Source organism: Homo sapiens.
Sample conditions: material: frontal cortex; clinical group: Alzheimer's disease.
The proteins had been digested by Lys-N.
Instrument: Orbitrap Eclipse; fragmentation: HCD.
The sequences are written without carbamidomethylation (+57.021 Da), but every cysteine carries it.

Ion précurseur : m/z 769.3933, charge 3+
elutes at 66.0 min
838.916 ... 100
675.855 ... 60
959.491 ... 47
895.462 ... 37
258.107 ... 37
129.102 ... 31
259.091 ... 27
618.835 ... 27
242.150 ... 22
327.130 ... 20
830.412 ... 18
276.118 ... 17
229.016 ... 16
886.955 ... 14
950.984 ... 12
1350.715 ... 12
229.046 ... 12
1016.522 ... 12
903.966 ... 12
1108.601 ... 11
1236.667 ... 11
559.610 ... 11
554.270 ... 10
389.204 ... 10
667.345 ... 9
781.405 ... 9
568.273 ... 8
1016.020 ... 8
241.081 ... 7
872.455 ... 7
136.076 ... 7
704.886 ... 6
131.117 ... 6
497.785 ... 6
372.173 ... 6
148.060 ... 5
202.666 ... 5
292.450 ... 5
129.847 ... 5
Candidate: KGAGPEIRDAIQNPNDIQLQE
Chance of being right: 90%
Formula: C97H160N30O35
Monoisotopic mass: 2305.1662 Da
Matched intensity: 79%
Cleavages seen: 9 of 20
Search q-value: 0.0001
Protein match: CYFIP-related Rac1 interactor A (CYRIA, Q9H0Q0)
Protein positions: 56-76
Measured neutral mass: 2305.158 Da
Order taken from the database: K1-I11, P14-N15
Peak labels: 148.060 = y1+; 276.118 = y2+; 389.204 = y3+; 1108.601 = b11+; 1236.667 = b12+; 618.835 = b12++; 1350.715 = b13+; 675.855 = b13++; 781.405 = b15++; 838.916 = b16++; 895.462 = b17++; 959.491 = b18++; 1016.020 = b19++; 258.107 = y2-H2O+; 259.091 = y2-NH3+; 372.173 = y3-NH3+; 667.345 = b13-NH3++; 830.412 = b16-NH3++; 886.955 = b17-NH3++; 950.984 = b18-NH3++; 242.150 = internal IQ; 327.130 = internal PND; 568.273 = internal PNDIQ; 1016.522 = b19++ isotope